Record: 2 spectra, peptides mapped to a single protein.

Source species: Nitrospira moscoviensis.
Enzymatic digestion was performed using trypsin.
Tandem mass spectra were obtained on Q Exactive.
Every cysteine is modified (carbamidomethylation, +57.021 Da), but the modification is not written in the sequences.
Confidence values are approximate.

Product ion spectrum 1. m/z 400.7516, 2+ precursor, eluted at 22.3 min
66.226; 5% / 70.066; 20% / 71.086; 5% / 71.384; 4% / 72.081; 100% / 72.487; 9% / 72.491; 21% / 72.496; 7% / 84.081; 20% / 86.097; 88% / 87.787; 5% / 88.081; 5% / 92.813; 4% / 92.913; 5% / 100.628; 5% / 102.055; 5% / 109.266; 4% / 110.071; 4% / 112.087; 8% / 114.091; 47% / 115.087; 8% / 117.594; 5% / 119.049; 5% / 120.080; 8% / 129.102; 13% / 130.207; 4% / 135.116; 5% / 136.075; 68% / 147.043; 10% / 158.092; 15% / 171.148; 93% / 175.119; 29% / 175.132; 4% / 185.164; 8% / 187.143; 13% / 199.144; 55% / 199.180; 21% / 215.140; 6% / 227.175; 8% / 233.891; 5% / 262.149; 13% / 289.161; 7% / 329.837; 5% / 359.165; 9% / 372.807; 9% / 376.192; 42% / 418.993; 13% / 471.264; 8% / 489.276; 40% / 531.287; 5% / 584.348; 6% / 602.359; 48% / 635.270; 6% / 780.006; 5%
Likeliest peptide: VVIISGGR, 0.99
Fragment ions:
72.081 Imm-V
86.097 Imm-L/I
112.087 Imm-R-NH3
158.092 y1-NH3
171.148 a2
175.119 y1
199.144 b2
199.180 int II-CO
227.175 int II
289.161 y3
359.165 y4-NH3
376.192 y4
471.264 y5-H2O
489.276 y5
584.348 y6-H2O
602.359 y6

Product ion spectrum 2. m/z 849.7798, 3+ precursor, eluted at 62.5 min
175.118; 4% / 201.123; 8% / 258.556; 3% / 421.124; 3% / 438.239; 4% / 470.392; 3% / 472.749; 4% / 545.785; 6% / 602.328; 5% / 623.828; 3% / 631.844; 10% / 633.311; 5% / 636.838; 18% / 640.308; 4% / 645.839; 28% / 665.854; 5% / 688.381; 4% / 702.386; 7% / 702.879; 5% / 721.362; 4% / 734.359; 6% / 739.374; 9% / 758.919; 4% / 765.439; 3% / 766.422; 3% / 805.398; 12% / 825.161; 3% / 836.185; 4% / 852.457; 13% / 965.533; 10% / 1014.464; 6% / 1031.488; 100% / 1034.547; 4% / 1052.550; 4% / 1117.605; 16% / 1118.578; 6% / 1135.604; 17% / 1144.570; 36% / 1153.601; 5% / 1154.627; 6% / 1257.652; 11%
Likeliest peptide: SLAGSHSVILSTHILPEATAVCQR, 0.99
Fragment ions:
175.118 y1
201.123 b2
633.311 y5
636.838 b13-H2O 2+
640.308 b7
645.839 b13 2+
702.386 b14 2+
721.362 b8-H2O
734.359 y6
739.374 b8
758.919 b15 2+
805.398 y7
852.457 b9
965.533 b10
1014.464 y9-NH3
1031.488 y9
1034.547 b11-H2O
1052.550 b11
1135.604 b12-H2O
1144.570 y10
1153.601 b12
1257.652 y11

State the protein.
ABC-type transport system, ATPase component (NITMOv2_1175, A0A0K2G9F7).

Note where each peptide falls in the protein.
SLAGSHSVILSTHILPEATAVCQR (177-200), VVIISGGR (201-208).

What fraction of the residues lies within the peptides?
32 of 331 residues; coverage 10%.